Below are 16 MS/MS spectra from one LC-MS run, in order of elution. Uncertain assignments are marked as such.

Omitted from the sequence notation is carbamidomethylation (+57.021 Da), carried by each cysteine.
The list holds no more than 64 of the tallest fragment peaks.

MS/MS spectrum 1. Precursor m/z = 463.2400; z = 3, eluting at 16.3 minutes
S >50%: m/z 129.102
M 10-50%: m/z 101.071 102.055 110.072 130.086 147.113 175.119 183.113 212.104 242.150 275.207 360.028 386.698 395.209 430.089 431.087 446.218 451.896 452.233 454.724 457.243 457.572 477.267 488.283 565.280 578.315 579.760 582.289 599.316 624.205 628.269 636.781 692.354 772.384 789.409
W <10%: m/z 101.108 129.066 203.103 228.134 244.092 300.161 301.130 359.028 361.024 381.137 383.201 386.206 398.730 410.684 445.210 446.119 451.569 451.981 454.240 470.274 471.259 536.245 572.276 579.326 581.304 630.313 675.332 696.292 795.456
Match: KVN[+0.9840]QQPNTSDKK (low); KVNQQ[+0.9840]PNTSDKK (very low); KVNQ[+0.9840]QPNTSDKK (very low)
Localization is not certain.
Peak identities (top candidate): 101.071 = imm Q; 101.108 = a1; 129.102 = y1-H2O; 130.086 = y1-NH3; 147.113 = y1; 275.207 = y2; 300.161 = b5^2; 386.206 = y7-H2O^2; 386.698 = y7-NH3^2; 395.209 = y7^2; 457.243 = precursor-H2O^3; 457.572 = precursor-NH3^3; 471.259 = b4; 477.267 = y4; 578.315 = y5; 581.304 = b5-H2O; 582.289 = b5-NH3; 599.316 = b5; 630.313 = y11^2; 675.332 = y6-NH3; 692.354 = y6; 772.384 = y7-NH3; 789.409 = y7

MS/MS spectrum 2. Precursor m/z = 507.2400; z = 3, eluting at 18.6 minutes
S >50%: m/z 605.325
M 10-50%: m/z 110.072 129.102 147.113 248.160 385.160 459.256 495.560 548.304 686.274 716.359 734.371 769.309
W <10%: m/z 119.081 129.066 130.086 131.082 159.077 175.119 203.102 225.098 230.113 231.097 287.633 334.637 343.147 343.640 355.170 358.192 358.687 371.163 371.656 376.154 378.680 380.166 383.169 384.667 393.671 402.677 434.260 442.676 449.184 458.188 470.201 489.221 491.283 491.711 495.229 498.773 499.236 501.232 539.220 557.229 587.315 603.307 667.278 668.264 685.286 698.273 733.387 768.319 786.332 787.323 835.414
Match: ASSHSSQTQ[+0.9840]GGGSVTK (low); ASSHSSQ[+0.9840]TQGGGSVTK (very low)
Localization is not certain.
Peak identities (top candidate): 110.072 = imm H; 129.102 = y1-H2O; 130.086 = y1-NH3; 131.082 = a2; 147.113 = y1; 159.077 = b2; 203.102 = internal TQ[+0.9840]-CO; 225.098 = internal SH; 230.113 = internal QT; 231.097 = internal TQ[+0.9840]; 248.160 = y2; 334.637 = b7-NH3^2; 343.147 = b7^2; 355.170 = a4; 358.687 = y8-H2O^2; 383.169 = b4; 384.667 = b8-H2O^2; 385.160 = b8-NH3^2; 393.671 = b8^2; 434.260 = y4; 449.184 = b9-H2O^2; 458.188 = b9^2; 470.201 = b5; 491.283 = y5; 501.232 = precursor-H2O^3; 539.220 = b6-H2O; 548.304 = y6; 557.229 = b6; 587.315 = y7-H2O; 605.325 = y7; 667.278 = b7-H2O; 668.264 = b7-NH3; 685.286 = b7; 716.359 = y8-H2O; 734.371 = y8; 768.319 = b8-H2O; 769.309 = b8-NH3; 786.332 = b8; 835.414 = y9

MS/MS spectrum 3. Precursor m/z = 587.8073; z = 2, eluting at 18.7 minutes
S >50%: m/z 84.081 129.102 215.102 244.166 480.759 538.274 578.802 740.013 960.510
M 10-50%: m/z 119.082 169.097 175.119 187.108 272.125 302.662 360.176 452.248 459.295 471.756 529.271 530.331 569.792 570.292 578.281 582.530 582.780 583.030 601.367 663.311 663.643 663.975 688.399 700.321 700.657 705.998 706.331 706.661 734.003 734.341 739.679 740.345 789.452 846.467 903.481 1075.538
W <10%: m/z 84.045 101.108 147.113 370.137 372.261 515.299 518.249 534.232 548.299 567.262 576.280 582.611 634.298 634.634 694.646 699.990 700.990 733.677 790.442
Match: VDGGGTSAASKPK (very high)
Peak identities: 84.081 = imm K-NH3; 101.108 = imm K; 129.102 = y1-H2O; 147.113 = y1; 187.108 = a2; 215.102 = b2; 244.166 = y2; 272.125 = b3; 372.261 = y3; 452.248 = y10^2; 459.295 = y4; 471.756 = y11-H2O^2; 480.759 = y11^2; 529.271 = y12-H2O^2; 530.331 = y5; 538.274 = y12^2; 578.802 = precursor-H2O^2; 601.367 = y6; 688.399 = y7; 789.452 = y8; 846.467 = y9; 960.510 = y11; 1075.538 = y12

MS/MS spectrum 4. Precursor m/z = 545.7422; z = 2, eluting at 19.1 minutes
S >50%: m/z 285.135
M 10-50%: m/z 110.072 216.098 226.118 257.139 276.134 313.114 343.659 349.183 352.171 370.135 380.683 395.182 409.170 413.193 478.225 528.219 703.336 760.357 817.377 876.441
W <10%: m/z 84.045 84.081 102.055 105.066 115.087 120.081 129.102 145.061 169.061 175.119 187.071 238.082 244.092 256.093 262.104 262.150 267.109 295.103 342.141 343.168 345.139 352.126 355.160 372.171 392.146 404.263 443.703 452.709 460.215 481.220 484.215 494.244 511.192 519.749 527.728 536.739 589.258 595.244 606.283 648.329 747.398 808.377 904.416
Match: EGSGGPQESSR (very high)
Peak identities: 84.045 = imm E-H2O; 102.055 = a1; 145.061 = internal GS; 169.061 = b2-H2O; 175.119 = y1; 187.071 = b2; 226.118 = internal PQ; 256.093 = b3-H2O; 262.150 = y2; 313.114 = b4-H2O; 343.168 = y6-H2O^2; 343.659 = y6-NH3^2; 345.139 = internal QES; 349.183 = y3; 352.171 = y6^2; 355.160 = internal PQE; 370.135 = b5-H2O; 372.171 = y7-NH3^2; 380.683 = y7^2; 443.703 = y9-H2O^2; 452.709 = y9^2; 460.215 = y4-H2O; 478.225 = y4; 481.220 = y10^2; 536.739 = precursor-H2O^2; 589.258 = y5-NH3; 595.244 = b7-H2O; 606.283 = y5; 703.336 = y6; 760.357 = y7; 817.377 = y8; 904.416 = y9

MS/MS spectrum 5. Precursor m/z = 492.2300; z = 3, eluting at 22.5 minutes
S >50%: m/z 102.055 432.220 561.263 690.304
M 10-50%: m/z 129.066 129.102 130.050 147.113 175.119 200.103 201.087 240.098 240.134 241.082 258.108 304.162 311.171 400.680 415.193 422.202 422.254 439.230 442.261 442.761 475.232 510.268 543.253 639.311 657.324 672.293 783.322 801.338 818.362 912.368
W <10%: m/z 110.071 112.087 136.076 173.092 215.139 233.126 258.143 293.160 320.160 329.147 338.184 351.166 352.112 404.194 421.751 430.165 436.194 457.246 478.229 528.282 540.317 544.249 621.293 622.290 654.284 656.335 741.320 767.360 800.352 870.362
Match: EKAQAEQEEQER (very high)
Peak identities: 102.055 = a1; 112.087 = imm R-NH3; 173.092 = internal AE-CO; 175.119 = y1; 200.103 = internal AQ; 201.087 = internal AE; 240.098 = internal EQ-H2O; 240.134 = b2-H2O; 258.108 = internal EQ; 258.143 = b2; 304.162 = y2; 311.171 = b3-H2O; 320.160 = b6-H2O^2; 329.147 = internal QAE; 400.680 = y6-H2O^2; 415.193 = y3-NH3; 432.220 = y3; 439.230 = b4-H2O; 457.246 = b4; 510.268 = b5-H2O; 528.282 = b5; 543.253 = y4-H2O; 561.263 = y4; 639.311 = b6-H2O; 657.324 = b6; 672.293 = y5-H2O; 690.304 = y5; 767.360 = b7-H2O; 800.352 = y6-H2O; 801.338 = y6-NH3; 818.362 = y6

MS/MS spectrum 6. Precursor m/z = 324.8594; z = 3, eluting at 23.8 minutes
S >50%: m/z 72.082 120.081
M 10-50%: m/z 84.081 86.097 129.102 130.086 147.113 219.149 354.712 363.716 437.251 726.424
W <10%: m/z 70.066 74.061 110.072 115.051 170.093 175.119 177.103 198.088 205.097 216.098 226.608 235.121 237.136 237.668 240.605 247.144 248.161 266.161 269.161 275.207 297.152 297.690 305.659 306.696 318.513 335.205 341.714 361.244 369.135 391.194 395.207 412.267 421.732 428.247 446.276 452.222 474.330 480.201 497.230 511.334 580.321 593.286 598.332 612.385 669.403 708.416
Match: VFGGTVHKK (very high)
Peak identities: 72.082 = imm V; 74.061 = y1^2; 84.081 = imm K-NH3; 110.072 = imm H; 115.051 = internal GG; 120.081 = imm F; 129.102 = y1-H2O; 130.086 = y1-NH3; 147.113 = y1; 177.103 = internal FG-CO; 198.088 = internal GGT-H2O; 205.097 = internal FG; 216.098 = internal GGT; 219.149 = a2; 237.136 = internal VH; 247.144 = b2; 266.161 = internal HK; 275.207 = y2; 297.690 = y5-H2O^2; 306.696 = y5^2; 335.205 = y6^2; 354.712 = y7-H2O^2; 363.716 = y7^2; 412.267 = y3; 428.247 = y8-H2O^2; 437.251 = y8^2; 511.334 = y4; 612.385 = y5; 669.403 = y6; 708.416 = y7-H2O; 726.424 = y7

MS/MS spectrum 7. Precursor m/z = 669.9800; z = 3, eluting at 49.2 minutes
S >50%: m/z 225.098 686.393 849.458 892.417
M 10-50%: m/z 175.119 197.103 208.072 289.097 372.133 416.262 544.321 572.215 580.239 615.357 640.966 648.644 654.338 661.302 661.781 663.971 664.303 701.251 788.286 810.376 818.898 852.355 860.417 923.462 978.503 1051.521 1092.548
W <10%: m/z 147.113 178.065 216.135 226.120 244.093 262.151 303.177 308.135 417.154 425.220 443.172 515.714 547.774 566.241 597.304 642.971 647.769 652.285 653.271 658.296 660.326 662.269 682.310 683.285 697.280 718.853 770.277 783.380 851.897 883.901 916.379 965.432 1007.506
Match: SHM[+15.9949]AEESKNEYAAQLQR (very high)
Peak identities: 175.119 = y1; 197.103 = a2; 216.135 = internal SK; 225.098 = b2; 244.093 = internal NE; 303.177 = y2; 308.135 = b3-CH4SO; 372.133 = b3; 416.262 = y3; 443.172 = b4; 515.714 = b9^2; 544.321 = y4; 572.215 = b5; 580.239 = b10^2; 615.357 = y5; 640.966 = y16^3; 648.644 = precursor-CH4SO^3; 654.338 = y11^2; 663.971 = precursor-H2O^3; 664.303 = precursor-NH3^3; 686.393 = y6; 697.280 = b12^2; 701.251 = b6; 718.853 = y12^2; 770.277 = b7-H2O; 783.380 = y13^2; 788.286 = b7; 818.898 = y14^2; 849.458 = y7; 860.417 = y15-CH4SO^2; 883.901 = y15-NH3^2; 892.417 = y15^2; 916.379 = b8; 978.503 = y8; 1092.548 = y9

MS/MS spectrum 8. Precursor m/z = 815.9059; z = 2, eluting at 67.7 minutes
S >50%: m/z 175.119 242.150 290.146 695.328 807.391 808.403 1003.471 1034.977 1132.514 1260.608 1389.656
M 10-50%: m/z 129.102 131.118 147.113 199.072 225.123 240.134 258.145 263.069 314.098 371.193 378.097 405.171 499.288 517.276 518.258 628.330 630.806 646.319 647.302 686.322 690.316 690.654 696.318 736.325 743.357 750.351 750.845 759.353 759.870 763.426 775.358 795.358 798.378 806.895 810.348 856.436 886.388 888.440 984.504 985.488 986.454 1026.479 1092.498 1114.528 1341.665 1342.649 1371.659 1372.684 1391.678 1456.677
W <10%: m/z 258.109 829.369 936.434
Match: LQEKEDLQELN[+0.9840]DR (very high)
Peak identities: 175.119 = y1; 225.123 = b2-NH3; 240.134 = internal EK-H2O; 242.150 = b2; 258.109 = internal QE; 258.145 = internal EK; 290.146 = y2; 371.193 = b3; 405.171 = y3; 499.288 = b4; 518.258 = y4; 628.330 = b5; 630.806 = y10^2; 647.302 = y5; 686.322 = y11-H2O^2; 695.328 = y11^2; 743.357 = b6; 750.351 = y12-H2O^2; 750.845 = y12-NH3^2; 759.353 = y12^2; 775.358 = y6; 806.895 = precursor-H2O^2; 807.391 = precursor-NH3^2; 856.436 = b7; 888.440 = y7; 984.504 = b8; 1003.471 = y8; 1132.514 = y9; 1260.608 = y10; 1341.665 = b11; 1389.656 = y11; 1456.677 = b12

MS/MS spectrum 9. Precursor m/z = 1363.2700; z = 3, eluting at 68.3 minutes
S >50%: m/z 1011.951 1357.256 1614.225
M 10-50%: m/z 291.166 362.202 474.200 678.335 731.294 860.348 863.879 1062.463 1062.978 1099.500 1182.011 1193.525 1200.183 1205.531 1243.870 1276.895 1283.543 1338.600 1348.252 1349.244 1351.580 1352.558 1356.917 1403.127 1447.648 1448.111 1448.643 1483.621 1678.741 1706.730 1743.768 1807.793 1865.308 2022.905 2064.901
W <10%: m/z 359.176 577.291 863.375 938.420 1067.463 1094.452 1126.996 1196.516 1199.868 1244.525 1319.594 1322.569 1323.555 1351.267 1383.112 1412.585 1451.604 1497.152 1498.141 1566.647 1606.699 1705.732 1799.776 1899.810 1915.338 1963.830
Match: MQVDQEEPHVEEQQQQTPAENKAESEEMETSQAGSK via the M+1 peak (high)
Peak identities: 291.166 = y3; 359.176 = b3; 362.202 = y4; 474.200 = b4; 577.291 = y6; 678.335 = y7; 731.294 = b6; 860.348 = b7; 863.375 = y16^2; 863.879 = y16^2 iso1; 938.420 = y9; 1011.951 = y19^2; 1062.463 = y20^2; 1067.463 = y10; 1094.452 = b9; 1182.011 = y22-NH3^2; 1193.525 = b10; 1196.516 = y11; 1283.543 = y12; 1322.569 = b11; 1356.917 = precursor-H2O^3; 1357.256 = precursor-NH3^3; 1383.112 = y25^2; 1412.585 = y13; 1447.648 = y26^2; 1451.604 = b12; 1483.621 = y14; 1497.152 = y27^2; 1566.647 = b27-NH3^2; 1614.225 = y29^2; 1678.741 = y30^2; 1963.830 = b16; 2022.905 = y19; 2064.901 = b17

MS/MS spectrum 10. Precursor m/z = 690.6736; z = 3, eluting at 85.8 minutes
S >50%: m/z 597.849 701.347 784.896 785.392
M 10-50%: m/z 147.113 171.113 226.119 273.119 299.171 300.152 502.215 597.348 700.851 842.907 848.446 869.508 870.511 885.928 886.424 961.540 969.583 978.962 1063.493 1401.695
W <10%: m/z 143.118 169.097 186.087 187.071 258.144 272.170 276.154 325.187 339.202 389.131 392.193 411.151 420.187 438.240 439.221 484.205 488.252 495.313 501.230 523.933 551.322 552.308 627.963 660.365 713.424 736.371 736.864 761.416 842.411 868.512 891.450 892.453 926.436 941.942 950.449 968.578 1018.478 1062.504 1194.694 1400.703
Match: LGQSDPAPLQHQMDIYQ[+0.9840]K (high); LGQSDPAPLQHQ[+0.9840]MDIYQK (very low)
Localization is not certain.
Peak identities (top candidate): 143.118 = a2; 147.113 = y1; 169.097 = internal PA; 171.113 = b2; 186.087 = internal GQ; 258.144 = y2-H2O; 273.119 = internal GQS; 276.154 = y2; 299.171 = b3; 339.202 = internal PLQ; 439.221 = y3; 484.205 = b5-NH3; 501.230 = b5; 552.308 = y4; 701.347 = y11^2; 736.864 = y12^2; 785.392 = y13^2; 842.907 = y14^2; 886.424 = y15^2; 926.436 = y7; 941.942 = y16-NH3^2; 950.449 = y16^2; 978.962 = y17^2; 1063.493 = y8; 1401.695 = y11

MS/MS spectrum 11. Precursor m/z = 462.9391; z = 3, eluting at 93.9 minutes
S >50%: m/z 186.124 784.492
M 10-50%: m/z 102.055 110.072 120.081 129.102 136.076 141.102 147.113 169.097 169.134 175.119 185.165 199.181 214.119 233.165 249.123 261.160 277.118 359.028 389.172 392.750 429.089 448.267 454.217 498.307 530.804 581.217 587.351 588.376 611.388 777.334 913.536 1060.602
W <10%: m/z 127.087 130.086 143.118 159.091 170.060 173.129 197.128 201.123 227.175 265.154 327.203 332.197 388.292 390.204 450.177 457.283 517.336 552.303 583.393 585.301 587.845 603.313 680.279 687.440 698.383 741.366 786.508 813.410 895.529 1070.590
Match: NVIFQ[+0.9840]PVAELKK (very high)
Peak identities: 102.055 = imm E; 120.081 = imm F; 129.102 = y1-H2O; 130.086 = y1-NH3; 147.113 = y1; 169.134 = internal PV-CO; 186.124 = a2; 197.128 = internal PV; 214.119 = b2; 233.165 = internal IF-CO; 249.123 = internal FQ[+0.9840]-CO; 261.160 = internal IF; 277.118 = internal FQ[+0.9840]; 327.203 = b3; 388.292 = y3; 390.204 = internal IFQ[+0.9840]; 392.750 = y7^2; 448.267 = y8-H2O^2; 517.336 = y4; 530.804 = y9^2; 585.301 = b5-H2O; 587.351 = y10^2; 588.376 = y5; 603.313 = b5; 687.440 = y6; 784.492 = y7; 895.529 = y8-H2O; 913.536 = y8; 1060.602 = y9

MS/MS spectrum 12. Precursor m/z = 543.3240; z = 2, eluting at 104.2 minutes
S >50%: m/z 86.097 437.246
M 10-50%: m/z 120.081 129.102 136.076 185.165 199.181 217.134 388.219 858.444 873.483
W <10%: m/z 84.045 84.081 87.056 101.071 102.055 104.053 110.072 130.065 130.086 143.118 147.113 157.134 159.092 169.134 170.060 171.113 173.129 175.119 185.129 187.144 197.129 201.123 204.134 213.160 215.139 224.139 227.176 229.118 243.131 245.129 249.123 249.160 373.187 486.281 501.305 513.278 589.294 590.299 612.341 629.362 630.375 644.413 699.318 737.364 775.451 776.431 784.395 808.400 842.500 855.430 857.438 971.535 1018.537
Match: LVPFQLPGSK (very high)
Peak identities: 84.045 = imm Q-NH3; 84.081 = imm K-NH3; 86.097 = imm L/I; 101.071 = imm Q; 120.081 = imm F; 129.102 = y1-H2O; 130.086 = y1-NH3; 147.113 = y1; 169.134 = internal VP-CO; 185.165 = a2; 197.129 = internal VP; 213.160 = b2; 217.134 = internal PF-CO; 245.129 = internal PF; 373.187 = internal PFQ; 388.219 = y4; 437.246 = y8^2; 501.305 = y5; 612.341 = y6-NH3; 629.362 = y6; 776.431 = y7; 873.483 = y8

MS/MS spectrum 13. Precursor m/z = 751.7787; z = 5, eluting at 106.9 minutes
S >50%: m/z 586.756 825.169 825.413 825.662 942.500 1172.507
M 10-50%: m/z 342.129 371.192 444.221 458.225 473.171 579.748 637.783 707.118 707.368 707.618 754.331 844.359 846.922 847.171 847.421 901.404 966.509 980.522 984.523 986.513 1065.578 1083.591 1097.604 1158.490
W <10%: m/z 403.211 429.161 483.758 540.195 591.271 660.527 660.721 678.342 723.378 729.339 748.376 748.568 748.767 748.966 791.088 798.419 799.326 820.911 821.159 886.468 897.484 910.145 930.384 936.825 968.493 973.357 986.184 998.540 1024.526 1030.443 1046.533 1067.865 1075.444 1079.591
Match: LQESPEDMPAGQTPHTVILFAHNDLVDKVQPGDR (high)
Peak identities: 342.129 = internal PED; 371.192 = b3; 429.161 = internal SPED; 444.221 = y4; 458.225 = b4; 473.171 = internal PEDM; 678.342 = y12^2; 748.376 = precursor-NH3^5; 791.088 = y21^3; 846.922 = y15-H2O^2; 847.421 = y15-NH3^2; 886.468 = y24^3; 901.404 = b17-NH3^2; 910.145 = y25^3; 930.384 = b8; 942.500 = y26^3; 986.184 = y27^3; 986.513 = y27^3 iso1; 1024.526 = y28^3

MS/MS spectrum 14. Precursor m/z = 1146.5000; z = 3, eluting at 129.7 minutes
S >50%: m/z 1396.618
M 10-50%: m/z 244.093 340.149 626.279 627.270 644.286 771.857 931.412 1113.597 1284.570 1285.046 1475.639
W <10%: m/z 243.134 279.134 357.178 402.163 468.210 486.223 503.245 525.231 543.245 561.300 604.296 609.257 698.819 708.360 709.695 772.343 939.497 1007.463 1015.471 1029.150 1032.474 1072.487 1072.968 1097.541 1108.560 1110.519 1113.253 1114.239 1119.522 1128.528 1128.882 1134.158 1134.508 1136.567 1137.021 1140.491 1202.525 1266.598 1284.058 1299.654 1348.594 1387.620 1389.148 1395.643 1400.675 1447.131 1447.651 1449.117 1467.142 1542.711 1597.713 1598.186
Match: ELDQGTPQYMENM[+15.9949]EQVFEQCQQFEEKR (low); ELDQGTPQYM[+15.9949]ENMEQVFEQCQQFEEKR (low)
Localization is not certain.
Peak identities (top candidate): 243.134 = b2; 340.149 = b3-H2O; 357.178 = internal LDQ; 402.163 = internal DQGT; 468.210 = b4-H2O; 486.223 = b4; 525.231 = b5-H2O; 543.245 = b5; 561.300 = y4; 626.279 = b6-H2O; 627.270 = b6-NH3; 644.286 = b6; 708.360 = y5; 1007.463 = y15-H2O^2; 1032.474 = b9; 1140.491 = precursor-H2O^3; 1285.046 = y19^2; 1598.186 = y25^2

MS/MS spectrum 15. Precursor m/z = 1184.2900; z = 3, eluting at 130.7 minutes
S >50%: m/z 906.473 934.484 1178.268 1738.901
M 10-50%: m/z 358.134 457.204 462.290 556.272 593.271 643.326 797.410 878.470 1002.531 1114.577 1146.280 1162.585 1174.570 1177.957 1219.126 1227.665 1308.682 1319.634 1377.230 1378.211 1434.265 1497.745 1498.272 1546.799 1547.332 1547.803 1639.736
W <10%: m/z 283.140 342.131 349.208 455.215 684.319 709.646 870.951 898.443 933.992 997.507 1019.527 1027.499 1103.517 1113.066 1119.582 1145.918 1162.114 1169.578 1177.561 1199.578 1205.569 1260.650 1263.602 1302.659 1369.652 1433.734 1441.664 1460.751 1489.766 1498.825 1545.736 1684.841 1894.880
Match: DNQVVQLHPSTVLDHKPEWVLYNEFVLTTK via the M+1 peak (high)
Peak identities: 349.208 = y3; 358.134 = b3; 457.204 = b4; 462.290 = y4; 556.272 = b5; 684.319 = b6; 797.410 = b7; 906.473 = b16^2; 933.992 = y15^2; 934.484 = b8; 1002.531 = y16^2; 1019.527 = b18^2; 1114.577 = y9; 1162.114 = b20^2; 1177.957 = precursor-H2O^3; 1178.268 = precursor-NH3^3; 1227.665 = y10; 1308.682 = y22^2; 1377.230 = y23^2; 1433.734 = y24^2; 1546.799 = b14; 1547.332 = y26^2; 1547.803 = b14 iso1; 1738.901 = y14

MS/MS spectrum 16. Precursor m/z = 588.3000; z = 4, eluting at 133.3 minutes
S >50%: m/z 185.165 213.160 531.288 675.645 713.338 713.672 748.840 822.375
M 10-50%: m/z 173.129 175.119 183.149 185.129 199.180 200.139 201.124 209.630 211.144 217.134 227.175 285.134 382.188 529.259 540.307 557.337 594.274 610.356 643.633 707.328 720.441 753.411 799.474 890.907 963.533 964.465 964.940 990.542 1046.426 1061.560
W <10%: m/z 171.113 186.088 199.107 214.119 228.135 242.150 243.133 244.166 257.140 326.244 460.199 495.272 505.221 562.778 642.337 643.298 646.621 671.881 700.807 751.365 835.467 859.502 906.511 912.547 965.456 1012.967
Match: VLLPFHFPGSFVEEMSDSRR (very high)
Peak identities: 175.119 = y1; 183.149 = internal LP-CO; 185.165 = a2; 199.180 = internal LL-CO; 209.630 = y3^2; 211.144 = internal LP; 213.160 = b2; 227.175 = internal LL; 257.140 = internal FH-CO; 285.134 = internal FH; 326.244 = b3; 382.188 = internal PFH; 495.272 = internal LPFH; 505.221 = y8^2; 529.259 = internal PFHF; 594.274 = y15^3; 643.298 = y16^3; 643.633 = y16^3 iso1; 675.645 = y17^3; 713.338 = y18^3; 713.672 = y18^3 iso1; 748.840 = y13^2; 822.375 = y14^2; 890.907 = y15^2; 1012.967 = y17^2

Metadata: Organism: Homo sapiens. Sample details: material: glioblastoma cell line cells. The experiment used HCD for fragmentation.